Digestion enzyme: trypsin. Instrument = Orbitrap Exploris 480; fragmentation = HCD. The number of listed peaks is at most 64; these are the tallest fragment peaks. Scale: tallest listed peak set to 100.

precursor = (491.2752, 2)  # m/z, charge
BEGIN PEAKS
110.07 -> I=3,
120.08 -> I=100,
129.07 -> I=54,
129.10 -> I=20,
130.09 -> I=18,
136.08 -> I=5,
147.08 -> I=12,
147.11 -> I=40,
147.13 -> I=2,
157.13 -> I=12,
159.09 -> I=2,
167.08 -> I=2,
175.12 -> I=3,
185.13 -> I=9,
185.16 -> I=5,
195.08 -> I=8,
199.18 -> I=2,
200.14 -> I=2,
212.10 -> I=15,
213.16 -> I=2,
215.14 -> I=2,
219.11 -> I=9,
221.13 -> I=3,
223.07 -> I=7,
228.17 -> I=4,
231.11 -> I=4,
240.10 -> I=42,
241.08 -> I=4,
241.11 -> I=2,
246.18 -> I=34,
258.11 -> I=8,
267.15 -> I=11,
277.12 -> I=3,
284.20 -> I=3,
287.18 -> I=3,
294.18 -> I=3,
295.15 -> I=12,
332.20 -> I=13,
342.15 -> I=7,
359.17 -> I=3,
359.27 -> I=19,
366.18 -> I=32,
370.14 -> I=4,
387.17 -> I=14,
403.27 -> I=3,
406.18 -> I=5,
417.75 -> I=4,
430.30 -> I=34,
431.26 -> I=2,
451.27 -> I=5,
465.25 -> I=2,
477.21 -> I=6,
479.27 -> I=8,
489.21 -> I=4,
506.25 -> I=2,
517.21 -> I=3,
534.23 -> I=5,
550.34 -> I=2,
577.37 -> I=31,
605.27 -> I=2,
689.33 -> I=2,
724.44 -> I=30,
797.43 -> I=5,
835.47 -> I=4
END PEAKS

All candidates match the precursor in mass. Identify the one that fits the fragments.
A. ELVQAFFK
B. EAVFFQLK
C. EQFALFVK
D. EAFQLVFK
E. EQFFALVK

Answer: E (EQFFALVK). Number of matched b and y ions: 2 for A, 1 for B, 5 for C, 2 for D and 7 for E.

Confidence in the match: 99%
What each peak is:
147.11 → y1
246.18 → y2
359.27 → y3
430.30 → y4
577.37 → y5
724.44 → y6
258.11 → b2
129.10 → y1-H2O
130.09 → y1-NH3
228.17 → y2-H2O
835.47 → y7-NH3
240.10 → b2-H2O
241.08 → b2-NH3
387.17 → b3-H2O
534.23 → b4-H2O
605.27 → b5-H2O
157.13 → internal AL-CO
185.13 → internal AL
185.16 → internal LV-CO
213.16 → internal LV
219.11 → internal FA
267.15 → internal FF-CO
284.20 → internal ALV
295.15 → internal FF
332.20 → internal FAL
366.18 → internal FFA
479.27 → internal FFAL
120.08 → imm F